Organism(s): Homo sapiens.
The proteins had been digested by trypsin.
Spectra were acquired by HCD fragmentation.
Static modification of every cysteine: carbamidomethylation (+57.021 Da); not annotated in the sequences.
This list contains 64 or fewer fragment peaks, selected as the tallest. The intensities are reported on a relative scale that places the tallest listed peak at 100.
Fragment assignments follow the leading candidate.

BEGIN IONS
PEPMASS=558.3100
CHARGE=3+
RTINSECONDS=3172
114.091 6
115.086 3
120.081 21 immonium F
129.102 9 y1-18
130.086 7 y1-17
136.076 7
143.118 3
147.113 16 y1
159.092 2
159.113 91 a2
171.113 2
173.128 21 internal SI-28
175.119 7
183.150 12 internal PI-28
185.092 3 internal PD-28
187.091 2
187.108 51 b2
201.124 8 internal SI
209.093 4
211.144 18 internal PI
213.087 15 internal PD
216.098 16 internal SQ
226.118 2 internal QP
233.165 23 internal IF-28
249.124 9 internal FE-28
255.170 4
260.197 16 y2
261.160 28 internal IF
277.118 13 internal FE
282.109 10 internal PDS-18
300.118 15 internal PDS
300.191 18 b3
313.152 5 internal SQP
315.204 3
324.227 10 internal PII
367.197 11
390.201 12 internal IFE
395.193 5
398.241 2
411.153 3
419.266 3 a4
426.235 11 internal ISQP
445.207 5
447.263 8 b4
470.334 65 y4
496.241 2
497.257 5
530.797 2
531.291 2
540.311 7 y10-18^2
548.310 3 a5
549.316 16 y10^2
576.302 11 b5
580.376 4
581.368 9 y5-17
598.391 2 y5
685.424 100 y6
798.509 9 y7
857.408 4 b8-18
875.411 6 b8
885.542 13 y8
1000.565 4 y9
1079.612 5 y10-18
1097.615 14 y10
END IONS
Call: SVIFEPDSISQPIIK
Match confidence: almost certain, 99%
PTMs: none
Elemental formula: C77H125N17O24
Precursor error: -0.1 ppm
From protein: Protein FAN (NSMAF, Q92636)
Protein positions: 62-76
Measured neutral mass: 1671.908 Da
Order taken from the database: S1-V2, P12-I13